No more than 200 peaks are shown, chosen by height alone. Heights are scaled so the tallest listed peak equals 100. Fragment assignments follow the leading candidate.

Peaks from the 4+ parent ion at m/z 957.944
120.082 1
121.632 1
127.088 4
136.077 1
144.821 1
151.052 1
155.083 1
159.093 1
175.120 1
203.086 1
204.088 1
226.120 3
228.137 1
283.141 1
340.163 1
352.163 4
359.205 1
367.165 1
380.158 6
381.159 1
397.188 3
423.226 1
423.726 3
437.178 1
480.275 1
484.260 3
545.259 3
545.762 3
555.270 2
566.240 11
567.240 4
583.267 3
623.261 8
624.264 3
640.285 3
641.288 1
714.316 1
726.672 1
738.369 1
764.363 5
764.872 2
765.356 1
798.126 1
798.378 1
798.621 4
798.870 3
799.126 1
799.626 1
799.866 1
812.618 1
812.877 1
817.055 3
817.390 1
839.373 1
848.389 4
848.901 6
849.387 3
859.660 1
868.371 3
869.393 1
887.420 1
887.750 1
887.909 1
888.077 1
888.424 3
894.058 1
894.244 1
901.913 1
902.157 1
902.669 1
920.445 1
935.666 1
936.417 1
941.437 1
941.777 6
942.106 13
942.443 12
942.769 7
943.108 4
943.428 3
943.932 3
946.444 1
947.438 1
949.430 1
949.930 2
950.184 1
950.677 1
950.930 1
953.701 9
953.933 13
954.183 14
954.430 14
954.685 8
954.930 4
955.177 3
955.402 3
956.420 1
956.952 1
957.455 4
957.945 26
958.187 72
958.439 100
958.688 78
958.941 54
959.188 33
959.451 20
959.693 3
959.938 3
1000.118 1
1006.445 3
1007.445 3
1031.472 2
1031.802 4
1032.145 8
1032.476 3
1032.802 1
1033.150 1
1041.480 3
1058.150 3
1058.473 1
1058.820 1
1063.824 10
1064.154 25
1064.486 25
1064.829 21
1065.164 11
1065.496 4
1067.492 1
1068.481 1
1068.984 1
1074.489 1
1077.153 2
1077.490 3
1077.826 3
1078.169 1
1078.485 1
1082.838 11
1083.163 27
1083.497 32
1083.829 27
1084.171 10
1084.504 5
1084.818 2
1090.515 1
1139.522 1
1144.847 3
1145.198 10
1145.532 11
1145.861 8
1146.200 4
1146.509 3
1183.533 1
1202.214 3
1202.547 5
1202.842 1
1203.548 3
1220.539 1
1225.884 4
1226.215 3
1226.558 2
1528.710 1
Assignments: 175.120 y1 +R, 423.226 y6^2+, 545.259 y8^2+ +ED, 848.389 y14^2+, 726.672 y18^3+, 887.420 y23^3+, 941.777 y24^3+ +Y, 1031.472 y27^3+ +PGD, 1063.824 y28^3+ +P, 1082.838 y29^3+ +G, 1144.847 y30^3+ +W, 155.083 b2 +GP, 226.120 b3 +A, 283.141 b4 +G, 397.188 b5 +N, 583.267 b6 +W, 640.285 b7 +G, 1006.445 b11, 1067.492 b21^2+, 943.428 y7-17, 839.373 y14-18^2+, 380.158 b5-17, 566.240 b6-17, 623.261 b7-17, 127.088 a2, 555.270 a6, 953.701 precursor-17^4+, 957.945 precursor^4+, 340.163 PAGN internal, 367.165 PPGD internal, 136.077 imm Y, 159.093 imm W, 381.159 b5-17 13C, 545.762 y8^2+ 13C, 567.240 b6-17 13C, 624.264 b7-17 13C, 641.288 b7 13C, 887.750 y23^3+ 13C, 888.077 y23^3+ 13C2, 942.106 y24^3+ 13C, 942.443 y24^3+ 13C2, 942.769 y24^3+ 13C3, 958.187 precursor^4+ 13C, 958.439 precursor^4+ 13C2, 958.688 precursor^4+ 13C3, 1007.445 b11 13C, 1031.802 y27^3+ 13C, 1032.145 y27^3+ 13C2, 1032.476 y27^3+ 13C3, 1064.154 y28^3+ 13C, 1064.486 y28^3+ 13C2, 1064.829 y28^3+ 13C3, 1083.163 y29^3+ 13C, 1083.497 y29^3+ 13C2, 1083.829 y29^3+ 13C3
Candidate: GPAGNWGPPGDYPDRGGPPC[Carbamidomethyl]KPPAPEDEDEAWRQR
Certainty: fairly high, 90%
Modifications: carbamidomethylation on C20
Share of listed intensity explained: 61%
Backbone bonds with an ion: 14 of 34
Organism: Homo sapiens
Residues whose order the peaks leave open: G1-P2, P9-D11, P13-G17, P18-K21, P22-D27, E28-D29, E30-Q34

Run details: This sample is of Homo sapiens origin. Experimental condition: extract: whole proteome; method: triplex SILAC (light/medium/heavy), basic reversed-phase fractionation, Q Exactive; silac mix: light DMSO, medium lenalidomide 1 uM, heavy lenalidomide 10 uM; fraction: 20. Protease for the digest: trypsin. Fragmentation = HCD.